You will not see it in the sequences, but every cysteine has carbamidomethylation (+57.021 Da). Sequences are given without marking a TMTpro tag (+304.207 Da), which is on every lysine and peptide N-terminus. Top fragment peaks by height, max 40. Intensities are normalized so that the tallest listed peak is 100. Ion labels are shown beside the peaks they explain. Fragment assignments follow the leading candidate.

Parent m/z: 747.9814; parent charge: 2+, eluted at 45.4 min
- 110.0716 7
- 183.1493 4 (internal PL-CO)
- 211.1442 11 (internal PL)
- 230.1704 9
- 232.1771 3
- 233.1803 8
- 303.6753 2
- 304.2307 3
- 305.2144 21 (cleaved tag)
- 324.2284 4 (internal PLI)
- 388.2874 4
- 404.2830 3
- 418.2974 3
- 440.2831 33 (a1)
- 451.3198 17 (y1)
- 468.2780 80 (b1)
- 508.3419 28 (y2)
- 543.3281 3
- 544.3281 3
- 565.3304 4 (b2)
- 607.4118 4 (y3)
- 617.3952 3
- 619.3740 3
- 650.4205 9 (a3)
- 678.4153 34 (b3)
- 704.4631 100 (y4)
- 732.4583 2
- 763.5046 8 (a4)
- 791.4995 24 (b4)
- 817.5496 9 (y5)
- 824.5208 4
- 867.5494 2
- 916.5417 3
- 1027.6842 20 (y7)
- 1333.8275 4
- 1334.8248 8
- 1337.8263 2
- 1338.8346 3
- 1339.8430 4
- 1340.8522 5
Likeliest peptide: YPLIPVGK (confidence 99%)
Calculated monoisotopic mass: 1493.9467 Da | Precursor mass error: +1.0 ppm | Share of listed intensity explained: 81% | Cleavages seen: 7 of 7 | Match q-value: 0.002 | Cleavage: one end was not made by the enzyme | Residues whose order the peaks leave open: none

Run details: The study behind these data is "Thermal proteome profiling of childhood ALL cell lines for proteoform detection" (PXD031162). The specimen is from Homo sapiens. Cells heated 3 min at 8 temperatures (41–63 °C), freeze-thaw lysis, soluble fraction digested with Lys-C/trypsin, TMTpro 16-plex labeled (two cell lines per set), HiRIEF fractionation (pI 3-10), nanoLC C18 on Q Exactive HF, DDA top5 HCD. Digestion: trypsin. Instrument used: Q Exactive HF. Fragmentation used: HCD.